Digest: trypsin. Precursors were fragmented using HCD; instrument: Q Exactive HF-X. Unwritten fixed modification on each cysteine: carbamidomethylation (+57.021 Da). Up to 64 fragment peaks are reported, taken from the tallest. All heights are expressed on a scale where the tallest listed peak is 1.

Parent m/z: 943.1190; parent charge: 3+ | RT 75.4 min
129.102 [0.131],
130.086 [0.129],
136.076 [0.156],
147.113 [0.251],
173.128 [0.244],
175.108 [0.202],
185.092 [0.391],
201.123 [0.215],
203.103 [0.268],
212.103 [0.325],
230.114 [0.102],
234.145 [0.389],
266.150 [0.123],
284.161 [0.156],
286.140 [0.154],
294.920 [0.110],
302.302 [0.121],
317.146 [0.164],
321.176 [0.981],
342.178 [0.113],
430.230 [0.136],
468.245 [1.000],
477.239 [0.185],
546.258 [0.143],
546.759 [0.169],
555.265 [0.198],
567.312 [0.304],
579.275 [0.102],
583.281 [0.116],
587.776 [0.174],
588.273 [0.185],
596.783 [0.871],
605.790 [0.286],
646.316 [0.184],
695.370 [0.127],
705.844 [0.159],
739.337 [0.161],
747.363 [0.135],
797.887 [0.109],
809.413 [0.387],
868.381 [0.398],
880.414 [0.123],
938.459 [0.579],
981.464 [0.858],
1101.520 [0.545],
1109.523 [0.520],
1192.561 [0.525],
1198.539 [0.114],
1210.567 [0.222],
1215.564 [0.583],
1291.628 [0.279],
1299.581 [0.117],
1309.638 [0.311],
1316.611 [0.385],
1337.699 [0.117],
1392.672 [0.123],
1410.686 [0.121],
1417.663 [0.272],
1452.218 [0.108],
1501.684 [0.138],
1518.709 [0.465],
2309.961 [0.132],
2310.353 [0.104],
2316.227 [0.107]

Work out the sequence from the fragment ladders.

The precursor at m/z 943.1190, charge 3+, has a neutral mass of 2826.335 Da.

Stepping through the y ions from the C-terminus, beginning from water plus a proton (19.018):
y1 147.113: +128.095 = K
y2 234.145: +87.032 = S
y3 321.176: +87.031 = S
y4 468.245: +147.069 = F
y5 567.312: +99.067 = V
y6 695.370: +128.058 = Q
y7 809.413: +114.043 = N
y8 938.459: +129.046 = E
y9 1101.520: +163.061 = Y
y10 1215.564: +114.044 = N
y11 1316.611: +101.047 = T
y12 1417.663: +101.052 = T
y13 1518.709: +101.046 = T
Going from the last y ion to the whole peptide (MH+): 1308.63 = an unassigned stretch

b ladder, read from the N-terminal end, beginning with a proton (1.007):
b2 203.103: +202.096 = possibly A + M, or T + T (order not shown)
b3 317.146: +114.043 = N
b4 430.230: +113.084 = L/I
b ion 739.337: +309.107 = an unassigned stretch
b ion 868.381: +129.044 = E
b ion 981.464: +113.083 = L/I
b ion 1109.523: +128.059 = Q
b ion 1210.567: +101.044 = T
b ion 1309.638: +99.071 = V
b ion 1410.686: +101.048 = T

Result: [202.096 Da]NL[309.107 Da]ELQTVTTTNYENQVFSSK, incomplete where a mass is shown. L = Leu or Ile.

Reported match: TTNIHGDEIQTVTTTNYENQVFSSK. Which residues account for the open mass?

TT accounts for the 202.096 gap (calc. 202.095).
HGD accounts for the 309.107 gap (calc. 309.107).
Total: 2826.331 Da calculated, 2826.335 Da from the precursor.

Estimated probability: 0.99
Peak labels:
* 129.102 = y1-H2O+
* 130.086 = y1-NH3+
* 136.076 = immonium Y
* 147.113 = y1+
* 173.128 = internal-TV-CO
* 175.108 = a2+
* 185.092 = b2-H2O+
* 201.123 = internal-TV
* 203.103 = b2+
* 212.103 = internal-QT-H2O
* 230.114 = internal-QT
* 234.145 = y2+
* 284.161 = y5++
* 317.146 = b3+
* 321.176 = y3+
* 342.178 = internal-NQV
* 430.230 = b4+
* 468.245 = y4+
* 546.258 = b10-H2O++
* 546.759 = b10-H2O++ isotope
* 555.265 = b10++
* 567.312 = y5+
* 596.783 = b11-H2O++
* 605.790 = b11++
* 646.316 = b12-H2O++
* 695.370 = y6+
* 705.844 = b13++
* 739.337 = b7+
* 747.363 = b14-H2O++
* 797.887 = b15-H2O++
* 809.413 = y7+
* 868.381 = b8+
* 938.459 = y8+
* 981.464 = b9+
* 1101.520 = y9+
* 1109.523 = b10+
* 1192.561 = b11-H2O+
* 1198.539 = y10-NH3+
* 1210.567 = b11+
* 1215.564 = y10+
* 1291.628 = b12-H2O+
* 1299.581 = y11-NH3+
* 1309.638 = b12+
* 1316.611 = y11+
* 1392.672 = b13-H2O+
* 1410.686 = b13+
* 1417.663 = y12+
* 1501.684 = y13-NH3+
* 1518.709 = y13+